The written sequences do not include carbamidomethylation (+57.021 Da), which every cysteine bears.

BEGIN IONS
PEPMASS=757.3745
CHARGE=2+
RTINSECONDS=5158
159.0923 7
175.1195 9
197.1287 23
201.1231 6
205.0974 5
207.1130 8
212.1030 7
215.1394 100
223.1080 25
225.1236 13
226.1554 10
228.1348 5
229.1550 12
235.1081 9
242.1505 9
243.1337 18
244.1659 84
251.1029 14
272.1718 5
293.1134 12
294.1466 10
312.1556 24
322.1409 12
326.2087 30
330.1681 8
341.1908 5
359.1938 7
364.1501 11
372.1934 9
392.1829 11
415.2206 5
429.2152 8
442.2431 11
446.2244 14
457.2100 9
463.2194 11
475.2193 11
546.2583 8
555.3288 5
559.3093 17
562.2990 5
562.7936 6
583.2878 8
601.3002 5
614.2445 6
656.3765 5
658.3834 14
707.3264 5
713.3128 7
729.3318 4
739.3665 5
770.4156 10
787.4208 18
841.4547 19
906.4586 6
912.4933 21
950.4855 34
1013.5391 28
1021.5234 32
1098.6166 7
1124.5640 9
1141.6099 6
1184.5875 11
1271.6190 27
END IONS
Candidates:
* EISYAYEVLSDPK, 99%
Modifications: none; Monoisotopic mass: 1512.7348 Da; Explained intensity: 63%; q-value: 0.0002; Protein: DnaJ-1 (C7AQY9); Residues: 46-58; Species: Bombyx mori; Observed mass: 1512.734 Da; Order taken from the database: E1-I2, P12-K13
Fragment annotation: a2 (215.1394); y2 (244.1659); y8 (950.4855); y9 (1021.5234); y11 (1271.6190); int. SY-CO (223.1080); b3-H2O (312.1556); b2 (243.1337); y7 (787.4208); y5 (559.3093); y6 (658.3834); int. SY (251.1029); y4 (446.2244); b2-H2O (225.1236); int. SYA (322.1409); int. YE (293.1134); int. AYE (364.1501); int. AYEV (463.2194); b4-H2O (475.2193); int. YEV (392.1829); y10 (1184.5875); y2-H2O (226.1554); int. YA (235.1081); b5-H2O (546.2583); b3 (330.1681); int. YA-CO (207.1130); y3 (359.1938); int. IS (201.1231); int. VLSD (415.2206)

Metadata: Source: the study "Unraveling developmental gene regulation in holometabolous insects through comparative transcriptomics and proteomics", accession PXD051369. The sample was obtained from Bombyx mori. Sample conditions: material: whole animal; time: egg, freshly laid (white); stage: egg. Enzyme: trypsin. Precursors were fragmented using HCD; instrument: Orbitrap Exploris 480.